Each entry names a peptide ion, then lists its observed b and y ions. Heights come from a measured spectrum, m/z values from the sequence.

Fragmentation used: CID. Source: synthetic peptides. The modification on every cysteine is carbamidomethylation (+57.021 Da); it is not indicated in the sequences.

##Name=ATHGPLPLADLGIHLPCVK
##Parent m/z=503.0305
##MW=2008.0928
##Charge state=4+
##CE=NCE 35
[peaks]
pic 289.158 / 5 [b_6^2]
pic 337.685 / 15 [b_7^2]
pic 377.207 / 1 [y_6^2]
pic 394.227 / 24 [b_8^2]
pic 408.225 / 3 [y_11^3]
pic 429.745 / 7 [b_9^2]
pic 462.260 / 6 [y_8^2]
pic 465.258 / 5 [b_14^3]
pic 478.271 / 100 [y_13^3]
pic 487.259 / 6 [b_10^2]
pic 518.802 / 8 [y_9^2]
pic 543.801 / 2 [b_11^2]
pic 567.324 / 2 [y_16^3]
pic 576.316 / 19 [y_10^2]
pic 577.309 / 28 [b_6]
pic 611.834 / 33 [y_11^2]
pic 613.010 / 4 [y_17^3]
pic 616.349 / 1 [y_5]
pic 628.854 / 2 [b_13^2]
pic 646.693 / 1 [y_18^3]
pic 668.376 / 23 [y_12^2]
pic 697.383 / 1 [b_14^2]
pic 716.903 / 28 [y_13^2]
pic 787.446 / 3 [b_8]
END

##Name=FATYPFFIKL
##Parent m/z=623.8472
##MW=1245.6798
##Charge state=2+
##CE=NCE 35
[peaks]
pic 219.113 / 12 [b_2]
pic 260.197 / 41 [y_2]
pic 320.160 / 8 [b_3]
pic 373.281 / 6 [y_3]
pic 382.739 / 4 [y_6^2]
pic 464.271 / 12 [y_7^2]
pic 483.224 / 13 [b_4]
pic 514.794 / 8 [y_8^2]
pic 520.349 / 7 [y_4]
pic 550.313 / 33 [y_9^2]
pic 558.300 / 100 [b_9^2]
pic 580.277 / 63 [b_5]
pic 667.418 / 2 [y_5]
pic 727.345 / 5 [b_6]
pic 764.471 / 61 [y_6]
pic 874.413 / 7 [b_7]
pic 927.534 / 18 [y_7]
pic 987.497 / 44 [b_8]
pic 1028.582 / 44 [y_8]
pic 1099.619 / 3 [y_9]
pic 1115.592 / 8 [b_9]
END

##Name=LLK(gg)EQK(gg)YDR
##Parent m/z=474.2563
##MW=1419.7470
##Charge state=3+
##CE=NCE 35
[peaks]
pic 175.119 / 5 [y_1]
pic 227.175 / 12 [b_2]
pic 290.146 / 5 [y_2]
pic 348.177 / 6 [y_4^2]
pic 412.206 / 5 [y_5^2]
pic 453.209 / 26 [y_3]
pic 469.313 / 6 [b_3]
pic 484.780 / 7 [b_6^2]
pic 566.311 / 3 [b_7^2]
pic 597.797 / 100 [y_7^2]
pic 598.356 / 61 [b_4]
pic 623.825 / 5 [b_8^2]
pic 654.339 / 39 [y_8^2]
pic 695.347 / 4 [y_4]
pic 726.414 / 2 [b_5]
pic 823.406 / 1 [y_5]
END

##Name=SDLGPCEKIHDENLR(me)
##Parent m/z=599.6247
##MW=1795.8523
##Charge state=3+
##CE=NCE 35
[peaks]
pic 203.066 / 2 [b_2]
pic 316.150 / 4 [b_3]
pic 373.172 / 7 [b_4]
pic 399.199 / 18 [y_6^2]
pic 416.262 / 4 [y_3]
pic 455.741 / 4 [y_7^2]
pic 500.742 / 2 [b_9^2]
pic 519.788 / 13 [y_8^2]
pic 545.304 / 13 [y_4]
pic 569.271 / 18 [b_10^2]
pic 584.309 / 13 [y_9^2]
pic 626.785 / 9 [b_11^2]
pic 660.331 / 22 [y_5]
pic 664.325 / 9 [y_10^2]
pic 712.851 / 64 [y_11^2]
pic 741.362 / 100 [y_12^2]
pic 759.298 / 2 [b_7]
pic 797.390 / 31 [y_6]
pic 797.904 / 16 [y_13^2]
pic 804.870 / 2 [b_14^2]
pic 855.417 / 2 [y_14^2]
pic 910.474 / 2 [y_7]
pic 1000.477 / 4 [b_9]
END

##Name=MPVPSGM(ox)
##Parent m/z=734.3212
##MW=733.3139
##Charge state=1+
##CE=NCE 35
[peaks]
pic 223.075 / 3 [y_2]
pic 310.107 / 3 [y_3]
pic 328.169 / 3 [b_3]
pic 407.159 / 100 [y_4]
pic 425.222 / 1 [b_4]
pic 506.228 / 12 [y_5]
pic 512.254 / 3 [b_5]
pic 569.275 / 19 [b_6]
pic 603.281 / 5 [y_6]
END

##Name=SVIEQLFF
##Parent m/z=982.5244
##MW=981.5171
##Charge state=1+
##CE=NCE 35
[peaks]
pic 429.234 / 5 [b_4]
pic 554.297 / 5 [y_4]
pic 557.293 / 11 [b_5]
pic 670.377 / 67 [b_6]
pic 683.340 / 5 [y_5]
pic 796.424 / 5 [y_6]
pic 817.445 / 100 [b_7]
END

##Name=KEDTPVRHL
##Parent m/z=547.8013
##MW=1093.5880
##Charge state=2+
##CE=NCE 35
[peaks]
pic 258.145 / 8 [b_2]
pic 269.161 / 8 [y_2]
pic 311.195 / 5 [y_5^2]
pic 361.719 / 7 [y_6^2]
pic 373.172 / 41 [b_3]
pic 419.233 / 3 [y_7^2]
pic 425.262 / 12 [y_3]
pic 474.219 / 36 [b_4]
pic 482.254 / 100 [b_8^2]
pic 483.754 / 36 [y_8^2]
pic 524.330 / 5 [y_4]
pic 621.383 / 64 [y_5]
pic 670.341 / 3 [b_6]
pic 722.431 / 69 [y_6]
pic 826.442 / 17 [b_7]
pic 837.458 / 42 [y_7]
pic 966.500 / 39 [y_8]
END

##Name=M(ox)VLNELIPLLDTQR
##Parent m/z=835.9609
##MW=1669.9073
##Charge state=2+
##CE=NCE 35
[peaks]
pic 360.195 / 6 [b_3]
pic 474.238 / 3 [b_4]
pic 603.281 / 12 [b_5]
pic 632.336 / 22 [y_5]
pic 712.909 / 6 [y_12^2]
pic 716.365 / 24 [b_6]
pic 745.420 / 9 [y_6]
pic 762.443 / 2 [y_13^2]
pic 926.502 / 4 [b_8]
pic 955.557 / 100 [y_8]
pic 1039.586 / 11 [b_9]
pic 1068.641 / 21 [y_9]
pic 1197.684 / 7 [y_10]
pic 1311.727 / 12 [y_11]
pic 1424.811 / 6 [y_12]
END

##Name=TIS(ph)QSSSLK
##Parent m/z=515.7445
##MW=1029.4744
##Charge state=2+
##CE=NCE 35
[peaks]
pic 147.113 / 1 [y_1]
pic 215.139 / 18 [b_2]
pic 347.229 / 16 [y_3]
pic 408.679 / 75 [y_7^2]
pic 465.221 / 29 [y_8^2]
pic 649.352 / 2 [y_6]
pic 684.260 / 15 [b_6]
pic 816.350 / 100 [y_7]
pic 884.376 / 12 [b_8]
END

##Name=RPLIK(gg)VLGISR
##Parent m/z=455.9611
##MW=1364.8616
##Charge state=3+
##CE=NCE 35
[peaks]
pic 175.119 / 1 [y_1]
pic 254.161 / 10 [b_2]
pic 262.151 / 7 [y_2]
pic 273.174 / 7 [y_5^2]
pic 322.708 / 2 [y_6^2]
pic 361.737 / 22 [b_5^2]
pic 367.245 / 8 [b_3]
pic 375.235 / 10 [y_3]
pic 411.271 / 33 [b_6^2]
pic 432.257 / 100 [y_4]
pic 443.777 / 9 [y_7^2]
pic 467.813 / 48 [b_7^2]
pic 480.329 / 51 [b_4]
pic 496.324 / 10 [b_8^2]
pic 500.319 / 3 [y_8^2]
pic 545.341 / 64 [y_5]
pic 552.866 / 6 [b_9^2]
pic 556.861 / 4 [y_9^2]
pic 596.382 / 2 [b_10^2]
pic 605.388 / 2 [y_10^2]
pic 644.409 / 20 [y_6]
pic 722.467 / 11 [b_5]
pic 821.536 / 6 [b_6]
pic 886.547 / 1 [y_7]
END